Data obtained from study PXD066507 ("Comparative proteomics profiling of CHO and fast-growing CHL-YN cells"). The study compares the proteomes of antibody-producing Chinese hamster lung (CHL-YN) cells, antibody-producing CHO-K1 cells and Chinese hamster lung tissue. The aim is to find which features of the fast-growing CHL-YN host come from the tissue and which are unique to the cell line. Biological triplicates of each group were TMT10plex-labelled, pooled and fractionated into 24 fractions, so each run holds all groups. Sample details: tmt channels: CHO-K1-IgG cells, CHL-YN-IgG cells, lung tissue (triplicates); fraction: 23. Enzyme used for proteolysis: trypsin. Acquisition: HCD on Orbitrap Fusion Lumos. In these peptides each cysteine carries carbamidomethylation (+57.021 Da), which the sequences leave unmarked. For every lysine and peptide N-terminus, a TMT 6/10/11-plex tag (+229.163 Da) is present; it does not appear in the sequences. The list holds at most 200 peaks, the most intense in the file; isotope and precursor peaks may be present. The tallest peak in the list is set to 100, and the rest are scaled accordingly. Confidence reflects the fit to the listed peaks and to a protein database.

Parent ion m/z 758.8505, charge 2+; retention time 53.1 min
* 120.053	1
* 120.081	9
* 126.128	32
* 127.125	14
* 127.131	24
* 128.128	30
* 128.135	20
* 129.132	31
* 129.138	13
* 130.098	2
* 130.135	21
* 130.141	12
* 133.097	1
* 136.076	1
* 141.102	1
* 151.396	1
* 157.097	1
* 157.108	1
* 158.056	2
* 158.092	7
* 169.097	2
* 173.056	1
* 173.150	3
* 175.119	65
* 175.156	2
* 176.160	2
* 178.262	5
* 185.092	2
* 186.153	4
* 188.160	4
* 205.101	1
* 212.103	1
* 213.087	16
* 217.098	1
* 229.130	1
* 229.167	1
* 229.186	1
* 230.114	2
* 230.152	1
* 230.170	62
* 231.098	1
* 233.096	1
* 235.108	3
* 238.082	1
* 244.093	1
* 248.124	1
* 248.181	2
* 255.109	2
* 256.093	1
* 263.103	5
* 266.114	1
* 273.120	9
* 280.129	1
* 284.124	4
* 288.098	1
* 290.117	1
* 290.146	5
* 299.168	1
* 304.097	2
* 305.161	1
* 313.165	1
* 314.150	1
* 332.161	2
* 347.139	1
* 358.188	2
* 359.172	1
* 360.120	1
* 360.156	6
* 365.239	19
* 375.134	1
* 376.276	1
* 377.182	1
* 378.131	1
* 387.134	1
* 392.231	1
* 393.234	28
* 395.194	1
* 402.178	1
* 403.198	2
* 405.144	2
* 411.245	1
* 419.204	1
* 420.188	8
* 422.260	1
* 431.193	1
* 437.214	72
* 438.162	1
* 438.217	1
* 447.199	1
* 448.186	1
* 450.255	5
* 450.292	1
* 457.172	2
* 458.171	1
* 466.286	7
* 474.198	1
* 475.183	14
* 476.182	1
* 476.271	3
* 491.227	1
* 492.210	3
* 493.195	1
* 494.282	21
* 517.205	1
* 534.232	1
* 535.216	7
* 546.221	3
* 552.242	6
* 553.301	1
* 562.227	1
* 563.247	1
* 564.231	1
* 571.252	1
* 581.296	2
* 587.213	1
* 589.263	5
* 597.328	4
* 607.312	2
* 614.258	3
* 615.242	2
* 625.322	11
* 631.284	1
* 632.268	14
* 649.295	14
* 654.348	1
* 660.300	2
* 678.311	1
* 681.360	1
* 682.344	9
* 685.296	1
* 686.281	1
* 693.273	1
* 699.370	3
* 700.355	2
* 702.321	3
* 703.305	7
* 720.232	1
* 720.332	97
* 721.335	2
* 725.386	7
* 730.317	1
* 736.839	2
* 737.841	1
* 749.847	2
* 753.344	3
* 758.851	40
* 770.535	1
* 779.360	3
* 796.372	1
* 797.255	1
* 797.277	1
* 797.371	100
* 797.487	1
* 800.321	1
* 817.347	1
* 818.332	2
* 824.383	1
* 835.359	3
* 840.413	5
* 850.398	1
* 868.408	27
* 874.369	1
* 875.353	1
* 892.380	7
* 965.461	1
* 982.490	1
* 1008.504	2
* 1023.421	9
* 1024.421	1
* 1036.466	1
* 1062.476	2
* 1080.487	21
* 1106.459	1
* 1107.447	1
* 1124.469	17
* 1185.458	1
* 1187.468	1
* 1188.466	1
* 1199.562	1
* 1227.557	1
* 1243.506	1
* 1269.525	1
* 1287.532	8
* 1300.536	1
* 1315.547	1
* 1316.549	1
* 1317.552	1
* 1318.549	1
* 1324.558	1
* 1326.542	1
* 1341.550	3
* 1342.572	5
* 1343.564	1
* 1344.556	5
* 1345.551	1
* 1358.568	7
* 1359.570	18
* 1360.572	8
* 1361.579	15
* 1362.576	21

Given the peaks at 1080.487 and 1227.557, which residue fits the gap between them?
A gap of 147.070 fits phenylalanine (F), residue mass 147.068.

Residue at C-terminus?
R (arginine).

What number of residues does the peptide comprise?
Its length is 11 residues.

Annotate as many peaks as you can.
175.119 y1 +R; 290.146 y2 +D; 437.214 y3 +F; 552.242 y4 +D; 649.295 y5 +P; 720.332 y6 +A; 835.359 y7 +D; 892.380 y8 +G; 1023.421 y9 +M; 1124.469 y10 +T; 393.234 b1 +Y; 494.282 b2 +T; 625.322 b3 +M; 682.344 b4 +G; 797.371 b5 +D; 868.408 b6 +A; 965.461 b7 +P; 1080.487 b8 +D; 1227.557 b9 +F; 1342.572 b10 +D; 157.108 y1-H2O; 158.092 y1-NH3; 273.120 y2-NH3; 419.204 y3-H2O; 420.188 y3-NH3; 534.232 y4-H2O; 535.216 y4-NH3; 631.284 y5-H2O; 632.268 y5-NH3; 702.321 y6-H2O; 703.305 y6-NH3; 817.347 y7-H2O; 818.332 y7-NH3; 874.369 y8-H2O; 875.353 y8-NH3; 1106.459 y10-H2O; 1107.447 y10-NH3; 476.271 b2-H2O; 607.312 b3-H2O; 779.360 b5-H2O; 850.398 b6-H2O; 1062.476 b8-H2O; 365.239 a1; 466.286 a2; 597.328 a3; 654.348 a4; 840.413 a6; 1199.562 a9; 749.847 precursor-H2O^2; 758.851 precursor^2; 141.102 AP-CO internal; 169.097 AP internal; 173.056 GD internal; 185.092 PD-CO internal; 205.101 TM-CO internal; 213.087 PD internal; 233.096 TM internal; 235.108 DF-CO internal; 244.093 GDA internal; 263.103 DF internal; 284.124 DAP internal; 290.117 TMG internal; 304.097 MGD internal; 360.156 PDF internal; 375.134 MGDA internal; 378.131 DFD internal; 405.144 TMGD internal; 431.193 APDF internal; 475.183 PDFD internal; 120.081 immonium F; 136.076 immonium Y; 230.170 cleaved tag; 126.128 reporter ion; 127.125 reporter ion; 127.131 reporter ion; 128.128 reporter ion; 128.135 reporter ion; 129.132 reporter ion; 129.138 reporter ion; 130.135 reporter ion; 130.141 reporter ion; 438.217 y3 isotope; 476.182 PDFD internal isotope; 721.335 y6 isotope; 1024.421 y9 isotope; 1343.564 b10 isotope

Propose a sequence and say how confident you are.
YTMGDAPDFDR
ID confidence: 0.99

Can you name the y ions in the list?
y1, y2, y3, y4, y5, y6, y7, y8, y9 and y10.

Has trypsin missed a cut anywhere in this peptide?
It has none.